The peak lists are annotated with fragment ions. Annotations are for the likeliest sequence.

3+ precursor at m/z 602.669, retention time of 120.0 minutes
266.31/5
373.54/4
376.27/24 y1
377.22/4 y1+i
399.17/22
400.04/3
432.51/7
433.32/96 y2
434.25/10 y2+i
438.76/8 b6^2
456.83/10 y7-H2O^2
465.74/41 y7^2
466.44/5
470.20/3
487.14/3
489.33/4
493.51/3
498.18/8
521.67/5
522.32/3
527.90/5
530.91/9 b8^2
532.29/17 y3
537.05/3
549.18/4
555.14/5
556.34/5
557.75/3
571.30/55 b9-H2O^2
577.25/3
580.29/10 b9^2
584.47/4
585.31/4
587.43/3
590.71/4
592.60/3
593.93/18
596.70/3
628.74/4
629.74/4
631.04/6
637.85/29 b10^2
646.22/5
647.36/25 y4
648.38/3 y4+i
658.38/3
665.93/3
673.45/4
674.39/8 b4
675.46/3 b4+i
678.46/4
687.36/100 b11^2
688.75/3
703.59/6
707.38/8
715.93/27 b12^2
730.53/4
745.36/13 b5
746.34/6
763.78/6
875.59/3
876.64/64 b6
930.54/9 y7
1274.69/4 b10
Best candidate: [TMT6plex]-AELMAMPSVDVGK[TMT6plex] (very high)
Mods: a TMT 6/10/11-plex tag on the N-terminus and a TMT 6/10/11-plex tag on K13 | Cleavages seen: 8 of 12 | Protein: Ubiquitin-like modifier-activating enzyme 5 (PAPYR_6723, A0ABQ8ULP4) | Residues: 2750-2762 | Protein's organism: Paratrimastix pyriformis | Neutral mass: 1804.985 Da

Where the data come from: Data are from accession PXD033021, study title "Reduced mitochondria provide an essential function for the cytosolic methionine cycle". Sample organism: Paratrimastix pyriformis. enzyme=trypsin. Data were collected with CID fragmentation on Orbitrap Fusion. Low-resolution MS/MS; allow 0.5 m/z on fragment masses.